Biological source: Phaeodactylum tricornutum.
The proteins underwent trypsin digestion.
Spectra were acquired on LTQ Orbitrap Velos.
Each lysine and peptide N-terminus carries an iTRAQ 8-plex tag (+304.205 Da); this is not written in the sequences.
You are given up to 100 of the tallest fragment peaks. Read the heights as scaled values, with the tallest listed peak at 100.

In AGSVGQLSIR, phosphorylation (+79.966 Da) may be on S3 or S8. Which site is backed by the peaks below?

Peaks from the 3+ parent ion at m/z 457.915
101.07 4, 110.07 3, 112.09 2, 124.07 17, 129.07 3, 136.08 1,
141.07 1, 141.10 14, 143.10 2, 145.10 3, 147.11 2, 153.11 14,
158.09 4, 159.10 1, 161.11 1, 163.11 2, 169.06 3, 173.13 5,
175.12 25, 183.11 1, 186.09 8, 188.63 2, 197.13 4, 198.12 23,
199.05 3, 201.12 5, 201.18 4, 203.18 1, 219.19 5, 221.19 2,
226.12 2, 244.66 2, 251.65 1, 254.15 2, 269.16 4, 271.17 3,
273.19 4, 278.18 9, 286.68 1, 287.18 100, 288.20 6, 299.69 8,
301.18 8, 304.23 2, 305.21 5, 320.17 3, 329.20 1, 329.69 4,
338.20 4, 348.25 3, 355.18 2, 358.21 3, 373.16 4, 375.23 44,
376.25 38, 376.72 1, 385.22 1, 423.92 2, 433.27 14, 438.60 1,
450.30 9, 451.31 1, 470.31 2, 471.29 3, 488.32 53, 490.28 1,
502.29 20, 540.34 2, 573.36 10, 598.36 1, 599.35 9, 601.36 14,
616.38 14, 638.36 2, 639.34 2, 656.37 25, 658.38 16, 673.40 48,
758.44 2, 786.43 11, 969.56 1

The position is S3, as in AGS[Phospho]VGQLSIR. A modification at S3 accounts for y3 at 375.23, y4 at 488.32 and y6 at 673.40, whereas one at S8 does not.

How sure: very strong
Annotation: 488.32 y4, 673.40 y6, 375.23 y3, 376.25 b1, 175.12 y1, 656.37 y6-NH3, 502.29 b3-H3PO4, 658.38 b5-H3PO4, 616.38 y5, 433.27 b2, 601.36 b4-H3PO4, 786.43 b6-H3PO4, 599.35 y5-NH3, 186.09 internal GQ, 299.69 y5-H2O²⁺, 288.20 y2, 305.21 whole tag, 173.13 internal LS-CO, 201.12 internal LS, 158.09 y1-NH3, 101.07 imm. Q, 271.17 y2-NH3, 358.21 y3-NH3, 348.25 a1, 471.29 y4-NH3, 470.31 y4-H2O, 244.66 y4²⁺, 112.09 imm. R-NH3, 598.36 y5-H2O, 183.11 internal LS-H2O